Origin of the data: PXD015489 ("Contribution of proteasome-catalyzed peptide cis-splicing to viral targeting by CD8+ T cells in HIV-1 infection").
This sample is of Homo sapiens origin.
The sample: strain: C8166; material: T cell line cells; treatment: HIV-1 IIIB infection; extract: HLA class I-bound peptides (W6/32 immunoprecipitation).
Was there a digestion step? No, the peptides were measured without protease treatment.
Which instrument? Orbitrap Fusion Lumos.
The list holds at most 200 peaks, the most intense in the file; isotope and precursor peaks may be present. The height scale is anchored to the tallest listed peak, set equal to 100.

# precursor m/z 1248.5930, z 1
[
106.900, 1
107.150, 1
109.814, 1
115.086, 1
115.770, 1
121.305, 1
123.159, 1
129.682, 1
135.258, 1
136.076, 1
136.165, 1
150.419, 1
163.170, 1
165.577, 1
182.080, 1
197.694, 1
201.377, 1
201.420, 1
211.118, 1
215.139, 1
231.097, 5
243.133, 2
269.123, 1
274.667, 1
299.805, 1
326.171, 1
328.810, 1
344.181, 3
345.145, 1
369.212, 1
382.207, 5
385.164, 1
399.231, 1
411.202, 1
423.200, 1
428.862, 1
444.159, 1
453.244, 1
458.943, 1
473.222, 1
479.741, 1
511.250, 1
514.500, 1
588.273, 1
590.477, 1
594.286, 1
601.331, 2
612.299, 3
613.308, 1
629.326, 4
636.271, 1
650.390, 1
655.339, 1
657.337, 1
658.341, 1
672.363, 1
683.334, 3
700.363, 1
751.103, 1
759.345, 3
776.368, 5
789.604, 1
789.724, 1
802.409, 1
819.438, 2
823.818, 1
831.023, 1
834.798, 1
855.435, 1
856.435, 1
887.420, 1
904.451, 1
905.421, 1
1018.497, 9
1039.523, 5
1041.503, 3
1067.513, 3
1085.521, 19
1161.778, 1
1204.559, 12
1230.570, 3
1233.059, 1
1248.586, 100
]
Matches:
1) TELERAFGYY (0.99)
Formula: C58H81N13O18
Calculated mass: 1247.5823 Da
Error: +2.8 ppm
Bond coverage: 7 of 9
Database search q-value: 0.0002
Protein: Serine/arginine-rich splicing factor 3 (SRSF3, P84103)
Taxon: Homo sapiens
Assignments: 1248.586 -> precursor, 1018.497 -> y8, 776.368 -> y6, 231.097 -> b2, 1039.523 -> a9, 629.326 -> b5, 683.334 -> b6-NH3, 759.345 -> y6-NH3, 612.299 -> b5-NH3, 344.181 -> b3, 1067.513 -> b9, 1230.570 -> precursor-H2O, 601.331 -> a5, 887.420 -> b8-NH3, 904.451 -> b8, 473.222 -> b4, 905.421 -> y7, 136.076 -> Imm-Y, 672.363 -> a6, 700.363 -> b6, 345.145 -> y2, 182.080 -> y1, 399.231 -> int LER, 613.308 -> b5-NH3+i